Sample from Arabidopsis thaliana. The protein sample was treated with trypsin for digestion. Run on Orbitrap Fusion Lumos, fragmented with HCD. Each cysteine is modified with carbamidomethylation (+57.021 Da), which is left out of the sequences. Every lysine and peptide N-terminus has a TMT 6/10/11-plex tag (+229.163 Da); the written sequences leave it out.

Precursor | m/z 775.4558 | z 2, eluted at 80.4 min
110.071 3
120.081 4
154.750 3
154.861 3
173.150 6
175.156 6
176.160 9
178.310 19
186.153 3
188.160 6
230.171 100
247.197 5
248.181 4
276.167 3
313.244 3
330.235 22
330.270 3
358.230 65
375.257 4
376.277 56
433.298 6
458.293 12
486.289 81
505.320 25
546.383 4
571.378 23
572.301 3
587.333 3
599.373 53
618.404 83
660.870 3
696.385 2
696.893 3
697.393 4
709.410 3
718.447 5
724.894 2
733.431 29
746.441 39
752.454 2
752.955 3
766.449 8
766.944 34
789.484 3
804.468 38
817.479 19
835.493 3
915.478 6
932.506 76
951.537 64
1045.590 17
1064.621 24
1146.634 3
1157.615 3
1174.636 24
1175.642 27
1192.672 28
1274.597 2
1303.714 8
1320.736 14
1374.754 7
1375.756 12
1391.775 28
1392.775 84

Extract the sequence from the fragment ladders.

Precursor m/z = 775.4558, charge = 2+, neutral mass = 1548.897 Da.

Start at 19.018 (water plus a proton) and follow the y series from the C-terminus:
y1 376.277: +357.259 = K(+229.16)
y2 505.320: +129.043 = E
y3 618.404: +113.084 = L/I
y4 733.431: +115.027 = D
y5 804.468: +71.037 = A
y6 951.537: +147.069 = F
y7 1064.621: +113.084 = L/I
y8 1192.672: +128.051 = Q
How far from the last y ion to MH+? 357.23 = Q with the terminal +229.16

Beginning at a proton (1.007), read the b ions from the N-terminus:
b1 358.230: +357.223 = Q with the terminal +229.16
b2 486.289: +128.059 = Q
b3 599.373: +113.084 = L/I
b4 746.441: +147.068 = F
b5 817.479: +71.038 = A
b6 932.506: +115.027 = D
b7 1045.590: +113.084 = L/I
b8 1174.636: +129.046 = E
What remains between the final b ion and the whole peptide (MH+, less water)? 357.26 = K(+229.16)

matched_peptide = QQIFADLEK; calculated_mass = 1548.892 Da. Note that the steps do not separate L from I.

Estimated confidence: 0.99
Ions assigned: intact tag 230.171; y3 618.404; b2 486.289; b6 932.506; b1 358.230; y6 951.537; y1 376.277; b3 599.373; b4 746.441; y5 804.468; parent-17^2+ 766.944; y4 733.431; y8 1192.672; b8 M+1 1175.642; y2 505.320; b8 1174.636; y7 1064.621; a3 571.378; a1 330.235; b5 817.479; b7 1045.590; a2 458.293; parent-18^2+ 766.449; b6-17 915.478; a4 718.447; imm(F) 120.081; a8 1146.634; a5 789.484; b8-17 1157.615